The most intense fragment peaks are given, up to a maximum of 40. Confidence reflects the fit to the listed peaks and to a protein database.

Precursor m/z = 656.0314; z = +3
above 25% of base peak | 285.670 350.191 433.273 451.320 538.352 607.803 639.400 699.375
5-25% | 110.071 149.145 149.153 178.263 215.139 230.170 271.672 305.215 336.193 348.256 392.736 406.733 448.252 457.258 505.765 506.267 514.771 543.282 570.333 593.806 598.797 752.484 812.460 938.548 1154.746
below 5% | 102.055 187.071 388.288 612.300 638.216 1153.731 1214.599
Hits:
#1 [TMTpro]-QHEITDGEITSK[TMTpro]	99%
Molecular formula: C72[13C]14H142N18[15N]4O29
Calculated monoisotopic mass: 1965.0664 Da
Mass error: +3.0 ppm
Protein's organism: Mus musculus
Observed mass: 1965.072 Da
Residues whose order the peaks leave open: none
Explained peaks: [(350.19, "b3²⁺"), (639.40, "y3"), (538.35, "y2"), (433.27, "b1"), (285.67, "b2²⁺"), (699.38, "b3"), (451.32, "y1"), (607.80, "b8²⁺"), (543.28, "b7²⁺"), (406.73, "b4²⁺"), (570.33, "b2"), (514.77, "b6²⁺"), (448.25, "b5-H2O²⁺"), (752.48, "y4"), (110.07, "Imm-H"), (812.46, "b4"), (457.26, "b5²⁺"), (305.22, "cleaved tag"), (938.55, "y6"), (506.27, "b6-H2O²⁺ isotope"), (215.14, "internal IT"), (505.77, "b6-H2O²⁺"), (598.80, "b8-H2O²⁺"), (1214.60, "b8"), (102.06, "Imm-E"), (187.07, "internal GE")]

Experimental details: The sample under study is from Mus musculus. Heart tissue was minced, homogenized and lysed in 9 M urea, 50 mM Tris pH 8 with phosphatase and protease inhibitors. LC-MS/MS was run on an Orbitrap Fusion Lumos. Protease: trypsin. Acquisition details: instrument Orbitrap Fusion Lumos, fragmentation HCD.